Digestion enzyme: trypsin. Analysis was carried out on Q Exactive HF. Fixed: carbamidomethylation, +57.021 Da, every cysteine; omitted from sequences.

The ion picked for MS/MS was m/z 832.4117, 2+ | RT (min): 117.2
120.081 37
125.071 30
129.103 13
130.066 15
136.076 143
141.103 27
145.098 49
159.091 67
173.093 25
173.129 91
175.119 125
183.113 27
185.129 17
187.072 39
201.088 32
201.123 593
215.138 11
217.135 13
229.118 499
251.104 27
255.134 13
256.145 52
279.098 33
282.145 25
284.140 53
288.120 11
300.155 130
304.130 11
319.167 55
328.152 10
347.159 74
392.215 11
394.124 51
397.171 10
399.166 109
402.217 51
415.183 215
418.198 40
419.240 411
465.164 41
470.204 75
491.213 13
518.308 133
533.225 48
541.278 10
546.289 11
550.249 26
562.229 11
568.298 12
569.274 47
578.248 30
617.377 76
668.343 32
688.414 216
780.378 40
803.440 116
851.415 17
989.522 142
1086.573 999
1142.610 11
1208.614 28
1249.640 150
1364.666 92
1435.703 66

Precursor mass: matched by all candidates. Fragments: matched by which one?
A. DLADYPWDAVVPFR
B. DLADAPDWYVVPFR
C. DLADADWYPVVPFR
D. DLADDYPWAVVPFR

Chosen: A (DLADYPWDAVVPFR). Matched ions (b and y): 15 for A, 11 for B, 10 for C and 11 for D.

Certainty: very strong
Peaks accounted for: {"Imm-F": 120.081, "Imm-Y": 136.076, "Imm-W": 159.091, "y1": 175.119, "int LA": 185.129, "int AD": 187.072, "a2": 201.123, "b2": 229.118, "int DY-CO": 251.104, "int PW-CO": 256.145, "int DY": 279.098, "b3-H2O": 282.145, "int PW": 284.140, "b3": 300.155, "b4-H2O": 397.171, "int PWD": 399.166, "b4": 415.183, "y3": 419.240, "int PWDA": 470.204, "y4": 518.308, "a5": 550.249, "int DYPW": 562.229, "int PWDAV": 569.274, "b5": 578.248, "y5": 617.377, "int PWDAVV": 668.343, "y6": 688.414, "y7": 803.440, "y8": 989.522, "y9": 1086.573, "y10": 1249.640, "y11": 1364.666, "y12": 1435.703}
Looks chimeric with: TVAEATEWADVIMILAPDQHQR/3 at m/z 832.08, with y4 568.298, y6 780.378, y7 851.415, y10 1208.614